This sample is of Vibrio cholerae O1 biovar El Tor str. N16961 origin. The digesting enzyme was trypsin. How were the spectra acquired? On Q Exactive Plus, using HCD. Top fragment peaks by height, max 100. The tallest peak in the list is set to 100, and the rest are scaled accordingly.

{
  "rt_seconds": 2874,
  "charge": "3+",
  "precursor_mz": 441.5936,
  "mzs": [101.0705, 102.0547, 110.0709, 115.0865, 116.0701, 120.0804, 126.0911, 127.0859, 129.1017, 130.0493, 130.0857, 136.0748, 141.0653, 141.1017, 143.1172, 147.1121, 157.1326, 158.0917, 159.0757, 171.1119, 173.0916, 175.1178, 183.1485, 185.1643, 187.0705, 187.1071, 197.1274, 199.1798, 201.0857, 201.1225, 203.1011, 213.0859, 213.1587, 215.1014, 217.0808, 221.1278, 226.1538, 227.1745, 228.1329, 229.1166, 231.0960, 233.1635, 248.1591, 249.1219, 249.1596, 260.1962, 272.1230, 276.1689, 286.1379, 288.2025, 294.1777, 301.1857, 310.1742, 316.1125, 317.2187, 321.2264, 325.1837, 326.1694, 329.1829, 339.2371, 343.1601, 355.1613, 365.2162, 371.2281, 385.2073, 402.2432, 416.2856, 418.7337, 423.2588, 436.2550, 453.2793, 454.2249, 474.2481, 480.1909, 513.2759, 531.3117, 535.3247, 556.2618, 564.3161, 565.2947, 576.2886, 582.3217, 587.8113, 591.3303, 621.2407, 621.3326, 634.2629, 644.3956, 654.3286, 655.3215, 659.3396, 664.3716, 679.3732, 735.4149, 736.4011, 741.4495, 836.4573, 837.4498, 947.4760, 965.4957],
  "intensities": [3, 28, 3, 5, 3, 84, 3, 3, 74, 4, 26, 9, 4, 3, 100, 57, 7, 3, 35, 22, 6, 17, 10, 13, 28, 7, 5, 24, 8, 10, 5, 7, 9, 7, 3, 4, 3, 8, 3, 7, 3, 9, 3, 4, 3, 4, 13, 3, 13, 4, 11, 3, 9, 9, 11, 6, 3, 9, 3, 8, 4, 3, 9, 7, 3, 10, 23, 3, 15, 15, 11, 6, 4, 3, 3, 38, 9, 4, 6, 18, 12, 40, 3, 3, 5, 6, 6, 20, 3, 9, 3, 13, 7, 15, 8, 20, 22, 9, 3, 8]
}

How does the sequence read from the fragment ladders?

With a charge of 3+, the precursor at m/z 441.5936 amounts to 1321.759 Da as a neutral molecule.

Reading from the C-terminal end, the y series starts at water plus a proton (19.018):
y1 147.1121: +128.0943 = K
y2 260.1962: +113.0841 = L/I
y3 317.2187: +57.0225 = G
y4 416.2856: +99.0669 = V
y5 531.3117: +115.0261 = D
y6 644.3956: +113.0839 = L/I
y7 741.4495: +97.0539 = P
Whole peptide (MH+) minus the last y ion: 581.32 = a gap of unknown composition

b series, N-terminal residue first, counted from a proton (1.007):
b2 226.1538: +225.1465 = a gap (could be K + P, in either order)
b3 339.2371: +113.0833 = L/I
b4 453.2793: +114.0422 = N
b5 582.3217: +129.0424 = E
b6 679.3732: +97.0515 = P

Together the steps give [225.1465]LNEPLDVGLK, with each open stretch written as its mass. Leu and Ile weigh the same, so both are written L.

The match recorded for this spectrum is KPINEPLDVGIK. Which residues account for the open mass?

225.1465 = KP (calculated 225.148)
Calculated mass 1321.761 Da; observed 1321.759 Da.

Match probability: 0.99
Peaks accounted for:
| m/z | ion |
|---|---|
| 102.05 | immonium E |
| 129.10 | y1-H2O |
| 130.09 | y1-NH3 |
| 147.11 | y1 |
| 226.15 | b2 |
| 260.20 | y2 |
| 272.12 | internal DVG |
| 317.22 | y3 |
| 321.23 | b3-H2O |
| 325.18 | internal PIN |
| 326.17 | internal PLD |
| 339.24 | b3 |
| 371.23 | y7^2 |
| 385.21 | internal LDVG |
| 416.29 | y4 |
| 436.26 | b4-NH3 |
| 453.28 | b4 |
| 454.22 | internal PINE |
| 531.31 | y5 |
| 564.32 | b5-H2O |
| 565.29 | b5-NH3 |
| 582.32 | b5 |
| 644.40 | y6 |
| 679.37 | b6 |
| 741.45 | y7 |